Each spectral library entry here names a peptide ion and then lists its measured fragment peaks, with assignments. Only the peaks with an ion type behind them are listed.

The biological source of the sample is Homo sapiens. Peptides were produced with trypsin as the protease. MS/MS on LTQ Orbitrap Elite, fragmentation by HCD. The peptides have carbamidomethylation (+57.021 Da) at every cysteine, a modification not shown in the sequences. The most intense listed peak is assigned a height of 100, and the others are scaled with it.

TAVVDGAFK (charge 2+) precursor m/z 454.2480
```text
145.097, 100 <a2+>
173.092, 65 <b2+>
636.334, 51 <y6+>
735.403, 49 <y7+>
537.266, 37 <y5+>
422.240, 28 <y4+>
294.182, 24 <y2+>
343.162, 14 <internal VDGA>
806.438, 11 <y8+>
147.113, 11 <y1+>
171.149, 11 <internal VV-CO>
244.093, 11 <internal DGA>
129.102, 9 <y1-H2O+>
120.081, 8 <imm(F)>
143.118, 8 <internal AV-CO>
272.160, 7 <b3+>
391.160, 5 <internal DGAF>
365.218, 5 <y3+>
272.123, 5 <internal VDG>
130.086, 5 <y1-NH3+>
199.144, 4 <internal VV>
171.113, 3 <internal AV>
276.170, 3 <y2-H2O+>
404.226, 2 <y4-H2O+>
618.324, 2 <y6-H2O+>
371.190, 2 <internal VVDG>
314.171, 1 <internal VVD>
155.081, 1 <b2-H2O+>
```
Match probability: 99%

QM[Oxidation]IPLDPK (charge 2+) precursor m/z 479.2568
```text
244.165, 100 <y2+>
569.328, 31 <y5+>
259.074, 30 <b2-NH3+>
326.170, 30 <internal PLD>
696.339, 17 <b6-H2O+>
276.101, 15 <b2+>
129.102, 14 <y1-H2O+>
147.113, 14 <y1+>
226.155, 12 <y2-H2O+>
258.090, 9 <b2-H2O+>
371.173, 9 <b3-H2O+>
439.255, 7 <internal IPLD>
389.182, 6 <b3+>
130.086, 4 <y1-NH3+>
359.191, 3 <y3+>
183.149, 3 <internal IP-CO>
211.143, 2 <internal IP>
325.188, 2 <b3-CH4SO+>
227.138, 2 <y2-NH3+>
472.275, 2 <y4+>
470.251, 2 <parent-H2O++>
423.223, 1 <internal PLDP>
212.102, 1 <b2-CH4SO+>
```
Match probability: 99%

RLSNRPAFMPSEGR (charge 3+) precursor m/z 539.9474
```text
534.272, 100 <parent-NH3+++>
545.267, 90 <y5+>
232.140, 81 <y2+>
693.848, 68 <b12++>
731.367, 64 <y13++>
314.188, 55 <b5++>
991.465, 50 <y9+>
120.081, 46 <imm(F)>
537.285, 32 <b9++>
610.343, 27 <b5-NH3+>
676.306, 27 <y6+>
175.119, 26 <y1+>
778.427, 24 <b7-NH3+>
722.364, 22 <b13++>
823.375, 22 <y7+>
533.938, 21 <parent-H2O+++>
629.332, 21 <b11++>
354.201, 19 <b6-NH3++>
158.092, 18 <y1-NH3+>
674.824, 18 <y12++>
925.500, 15 <b8-NH3+>
273.138, 14 <y5++>
528.245, 12 <y5-NH3+>
201.124, 12 <internal LS>
305.674, 12 <b5-NH3++>
448.214, 11 <y4+>
471.768, 11 <b8++>
173.128, 10 <internal LS-CO>
894.419, 10 <y8+>
1056.539, 10 <b9-NH3+>
471.267, 9 <b4+>
215.114, 9 <y2-NH3+>
157.109, 8 <y1-H2O+>
685.840, 8 <b12-NH3++ isotope>
685.343, 8 <b12-NH3++>
316.165, 7 <internal PAF>
389.720, 7 <b7-NH3++>
```
Match probability: 99%

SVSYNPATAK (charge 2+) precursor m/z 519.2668
```text
159.113, 100 <a2+>
851.425, 44 <y8+>
487.287, 30 <y5+>
187.107, 22 <b2+>
601.331, 15 <y6+>
223.108, 10 <internal SY-CO>
319.197, 8 <y3+>
764.394, 8 <y7+>
129.102, 7 <y1-H2O+>
136.075, 6 <imm(Y)>
147.112, 5 <y1+>
270.145, 4 <internal PAT>
469.277, 4 <y5-H2O+>
341.180, 3 <internal PATA>
365.148, 3 <internal SYN>
833.421, 3 <y8-H2O+>
274.140, 3 <b3+>
252.133, 3 <internal PAT-H2O>
218.150, 3 <y2+>
251.103, 3 <internal SY>
256.130, 2 <b3-H2O+>
212.103, 2 <internal NP>
130.086, 2 <y1-NH3+>
169.097, 2 <b2-H2O+>
390.237, 2 <y4+>
584.307, 2 <y6-NH3+>
278.112, 2 <internal YN>
283.139, 1 <internal NPA>
462.202, 1 <internal SYNP>
446.201, 1 <internal YNPA>
```
Match probability: 99%